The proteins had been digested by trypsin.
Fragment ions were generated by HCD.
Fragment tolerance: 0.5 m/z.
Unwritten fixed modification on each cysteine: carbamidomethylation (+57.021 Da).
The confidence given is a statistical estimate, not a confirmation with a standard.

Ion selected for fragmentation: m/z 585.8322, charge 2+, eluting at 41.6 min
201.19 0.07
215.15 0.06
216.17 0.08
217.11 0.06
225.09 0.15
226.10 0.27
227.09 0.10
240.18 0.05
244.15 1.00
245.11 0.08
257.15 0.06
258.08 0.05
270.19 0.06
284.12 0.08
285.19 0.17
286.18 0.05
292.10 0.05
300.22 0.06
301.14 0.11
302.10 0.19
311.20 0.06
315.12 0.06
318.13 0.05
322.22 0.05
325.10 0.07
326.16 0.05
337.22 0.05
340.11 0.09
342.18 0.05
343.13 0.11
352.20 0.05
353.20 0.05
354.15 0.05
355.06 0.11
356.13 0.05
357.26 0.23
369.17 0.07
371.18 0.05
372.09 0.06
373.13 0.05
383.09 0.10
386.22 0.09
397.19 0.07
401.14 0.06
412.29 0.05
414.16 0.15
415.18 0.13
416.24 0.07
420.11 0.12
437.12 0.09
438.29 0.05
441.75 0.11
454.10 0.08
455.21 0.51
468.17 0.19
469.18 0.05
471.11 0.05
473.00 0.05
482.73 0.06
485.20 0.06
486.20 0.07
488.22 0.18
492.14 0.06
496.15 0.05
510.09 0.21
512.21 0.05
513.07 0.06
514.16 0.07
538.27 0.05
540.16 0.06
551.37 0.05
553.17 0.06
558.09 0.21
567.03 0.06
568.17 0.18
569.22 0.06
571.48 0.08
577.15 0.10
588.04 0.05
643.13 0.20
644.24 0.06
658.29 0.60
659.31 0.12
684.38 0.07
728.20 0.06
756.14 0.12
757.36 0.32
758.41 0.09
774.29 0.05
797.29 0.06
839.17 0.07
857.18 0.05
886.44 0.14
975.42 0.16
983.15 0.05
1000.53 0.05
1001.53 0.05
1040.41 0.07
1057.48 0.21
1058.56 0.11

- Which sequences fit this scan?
  LGNEVAVMLPK
Confidence: high

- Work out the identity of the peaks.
    226.10 y2-H2O
  244.15 y2
  257.15 a3
  285.19 b3
  340.11 y3-NH3
  357.26 y3
  386.22 a4
  397.19 b4-NH3
  414.16 b4
  485.20 a5
  488.22 y4
  496.15 b5-NH3
  658.29 y6
  659.31 y6 M+1
  757.36 y7
  758.41 y7 M+1
  797.29 b8-NH3
  886.44 y8
  1000.53 y9
  1057.48 y10
  1058.56 y10 M+1

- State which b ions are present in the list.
  b3 and b4.

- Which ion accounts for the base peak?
  The peak at m/z 244.15 is the ion y2, which here means the last 2 residues (PK), charge 1+.

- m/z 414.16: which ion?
  The ion b4 gives the peak at m/z 414.16; it corresponds to the first 4 residues (LGNE), charge 1+.

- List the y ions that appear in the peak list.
  y2, y3, y4, y6, y7, y8, y9 and y10.